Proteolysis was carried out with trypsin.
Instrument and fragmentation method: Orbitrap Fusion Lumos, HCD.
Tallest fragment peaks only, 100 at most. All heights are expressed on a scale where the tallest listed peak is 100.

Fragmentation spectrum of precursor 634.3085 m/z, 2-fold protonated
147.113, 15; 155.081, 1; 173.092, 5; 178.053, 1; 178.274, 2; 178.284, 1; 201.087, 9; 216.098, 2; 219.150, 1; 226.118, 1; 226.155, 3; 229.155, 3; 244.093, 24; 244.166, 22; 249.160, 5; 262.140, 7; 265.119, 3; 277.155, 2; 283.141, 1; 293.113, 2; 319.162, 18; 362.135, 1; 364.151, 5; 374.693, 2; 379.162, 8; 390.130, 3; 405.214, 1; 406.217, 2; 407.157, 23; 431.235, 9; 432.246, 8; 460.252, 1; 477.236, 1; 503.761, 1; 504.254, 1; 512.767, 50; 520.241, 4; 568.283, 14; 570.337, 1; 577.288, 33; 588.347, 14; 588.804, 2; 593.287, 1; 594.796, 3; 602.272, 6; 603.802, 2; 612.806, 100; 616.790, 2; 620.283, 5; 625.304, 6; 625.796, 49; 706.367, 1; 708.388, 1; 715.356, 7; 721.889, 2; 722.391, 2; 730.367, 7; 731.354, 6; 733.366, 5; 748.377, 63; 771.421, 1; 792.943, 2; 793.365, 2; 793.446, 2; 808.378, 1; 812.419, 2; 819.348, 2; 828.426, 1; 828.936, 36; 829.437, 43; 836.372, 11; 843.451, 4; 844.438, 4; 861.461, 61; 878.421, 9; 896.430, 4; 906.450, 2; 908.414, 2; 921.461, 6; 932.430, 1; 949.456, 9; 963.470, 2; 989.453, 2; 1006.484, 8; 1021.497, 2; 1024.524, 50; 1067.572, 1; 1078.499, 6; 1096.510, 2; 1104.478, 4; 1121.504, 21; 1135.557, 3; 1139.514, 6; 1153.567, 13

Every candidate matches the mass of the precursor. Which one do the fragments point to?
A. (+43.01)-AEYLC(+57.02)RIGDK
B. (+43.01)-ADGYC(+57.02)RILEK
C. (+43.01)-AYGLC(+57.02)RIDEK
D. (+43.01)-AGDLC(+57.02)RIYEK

Answer: A
Match counts for b and y ions: 20 for A, 4 for B, 4 for C and 4 for D.

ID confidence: 90%
Identified fragments: 147.11 is y1, 262.14 is y2, 319.16 is y3, 432.25 is y4, 588.35 is y5, 748.38 is y6, 374.69 is y6 2+, 861.46 is y7, 431.24 is y7 2+, 1024.52 is y8, 512.77 is y8 2+, 1153.57 is y9, 577.29 is y9 2+, 244.09 is b2, 407.16 is b3, 520.24 is b4, 836.37 is b6, 949.46 is b7, 1006.48 is b8, 1121.50 is b9, 570.34 is y5-H2O, 730.37 is y6-H2O, 731.35 is y6-NH3, 843.45 is y7-H2O, 844.44 is y7-NH3, 503.76 is y8-H2O 2+, 504.25 is y8-NH3 2+, 1135.56 is y9-H2O, 568.28 is y9-H2O 2+, 819.35 is b6-NH3, 932.43 is b7-NH3, 989.45 is b8-NH3, 1104.48 is b9-NH3, 216.10 is a2, 379.16 is a3, 808.38 is a6, 921.46 is a7, 625.30 is precursor-H2O 2+, 625.80 is precursor-NH3 2+, 249.16 is int(YL-CO), 265.12 is int(EY-CO), 277.16 is int(YL), 293.11 is int(EY), 593.29 is int(YLC(+57.02)R)